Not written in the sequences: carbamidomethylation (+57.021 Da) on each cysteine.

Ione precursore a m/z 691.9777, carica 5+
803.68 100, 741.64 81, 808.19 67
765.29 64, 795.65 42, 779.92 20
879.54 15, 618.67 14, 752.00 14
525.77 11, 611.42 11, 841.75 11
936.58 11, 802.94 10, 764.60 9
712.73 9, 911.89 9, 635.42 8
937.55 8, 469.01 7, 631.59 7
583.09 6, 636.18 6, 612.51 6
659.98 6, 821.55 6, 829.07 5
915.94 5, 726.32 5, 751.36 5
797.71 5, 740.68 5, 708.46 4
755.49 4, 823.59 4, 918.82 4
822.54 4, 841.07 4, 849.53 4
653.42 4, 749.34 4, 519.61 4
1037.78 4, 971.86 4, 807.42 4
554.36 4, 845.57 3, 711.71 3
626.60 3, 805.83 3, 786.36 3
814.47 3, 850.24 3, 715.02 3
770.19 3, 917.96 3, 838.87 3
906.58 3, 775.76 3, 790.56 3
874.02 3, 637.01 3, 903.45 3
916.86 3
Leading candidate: DLIRIPLDLDAFPAAHVNGCVLYNKGKIVYA
Match probability: 0.90
PTMs: only the fixed ones
Calculated monoisotopic mass: 3454.8435 Da
Error: +2.5 ppm
Cleavages seen: 6 of 30
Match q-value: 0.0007
Protein's organism: Schizosaccharomyces pombe
Residues the ladder does not order: D1-I5, D10-A11, F12-A31
Peaks accounted for:
* 525.77 = b9 2+
* 611.42 = b5
* 612.51 = b5 13C
* 618.67 = b11 2+
* 708.46 = b6
* 821.55 = b7
* 822.54 = b7 13C
* 936.58 = b8
* 937.55 = b8 13C

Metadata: Sample species: Schizosaccharomyces pombe OY26. The sample: strain: oy26; material: whole cell lysate; extract: in-gel digest with AspN. Protease: Asp-N. Instrument: LTQ Orbitrap Elite; fragmentation: CID. Fragments were measured at unit resolution, so match them within 0.5 m/z.